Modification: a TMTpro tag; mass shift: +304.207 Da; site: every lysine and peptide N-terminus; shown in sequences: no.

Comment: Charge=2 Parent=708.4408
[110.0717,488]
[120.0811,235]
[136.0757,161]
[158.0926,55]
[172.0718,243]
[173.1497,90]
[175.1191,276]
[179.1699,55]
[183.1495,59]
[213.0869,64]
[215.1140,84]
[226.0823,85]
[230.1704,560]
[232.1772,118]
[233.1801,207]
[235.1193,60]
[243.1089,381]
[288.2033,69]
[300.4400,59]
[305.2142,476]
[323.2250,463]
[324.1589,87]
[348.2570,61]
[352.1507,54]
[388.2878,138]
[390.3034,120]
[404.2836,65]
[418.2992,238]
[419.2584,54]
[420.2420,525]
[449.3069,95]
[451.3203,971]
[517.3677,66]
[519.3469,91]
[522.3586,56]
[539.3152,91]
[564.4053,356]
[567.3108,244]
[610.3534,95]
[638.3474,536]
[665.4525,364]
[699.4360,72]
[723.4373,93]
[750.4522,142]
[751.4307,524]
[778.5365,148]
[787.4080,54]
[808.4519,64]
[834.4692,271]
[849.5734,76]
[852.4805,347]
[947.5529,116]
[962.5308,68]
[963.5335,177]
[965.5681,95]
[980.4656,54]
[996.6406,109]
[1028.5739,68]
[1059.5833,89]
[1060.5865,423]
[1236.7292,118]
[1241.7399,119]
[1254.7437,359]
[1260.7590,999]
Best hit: DFALTIK
Reliability: 0.99
Share of listed intensity explained: 44%; Bonds covered: 6 of 6; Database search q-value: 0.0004; Source protein: Probable ATP-dependent RNA helicase DDX60 (DDX60, Q8IY21); Position in protein: 1671-1677; Neutral mass: 1414.867 Da; Residues whose order the peaks leave open: none
Fragment matches:
[110.0717,488] <?>
[120.0811,235] <immonium F>
[136.0757,161] <?>
[158.0926,55] <?>
[172.0718,243] <?>
[173.1497,90] <?>
[175.1191,276] <?>
[179.1699,55] <?>
[183.1495,59] <?>
[213.0869,64] <?>
[215.1140,84] <?>
[226.0823,85] <?>
[230.1704,560] <?>
[232.1772,118] <?>
[233.1801,207] <?>
[235.1193,60] <?>
[243.1089,381] <?>
[288.2033,69] <?>
[300.4400,59] <?>
[305.2142,476] <intact tag>
[323.2250,463] <?>
[324.1589,87] <?>
[348.2570,61] <?>
[352.1507,54] <?>
[388.2878,138] <?>
[390.3034,120] <?>
[404.2836,65] <?>
[418.2992,238] <?>
[419.2584,54] <?>
[420.2420,525] <b1>
[449.3069,95] <?>
[451.3203,971] <y1>
[517.3677,66] <?>
[519.3469,91] <?>
[522.3586,56] <?>
[539.3152,91] <a2>
[564.4053,356] <y2>
[567.3108,244] <b2>
[610.3534,95] <a3>
[638.3474,536] <b3>
[665.4525,364] <y3>
[699.4360,72] <precursor-H2O^2+>
[723.4373,93] <a4>
[750.4522,142] <?>
[751.4307,524] <b4>
[778.5365,148] <y4>
[787.4080,54] <?>
[808.4519,64] <?>
[834.4692,271] <b5-H2O>
[849.5734,76] <y5>
[852.4805,347] <b5>
[947.5529,116] <b6-H2O>
[962.5308,68] <?>
[963.5335,177] <?>
[965.5681,95] <b6>
[980.4656,54] <?>
[996.6406,109] <y6>
[1028.5739,68] <?>
[1059.5833,89] <?>
[1060.5865,423] <?>
[1236.7292,118] <?>
[1241.7399,119] <?>
[1254.7437,359] <?>
[1260.7590,999] <?>

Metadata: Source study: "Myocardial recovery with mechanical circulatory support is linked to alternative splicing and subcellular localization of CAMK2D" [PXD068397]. The sample analysed here came from Homo sapiens. The protease here was trypsin. The data come from Q Exactive HF-X. Peaks come from MaxQuant's processed lists, in which most multiply charged fragments are given as 1+.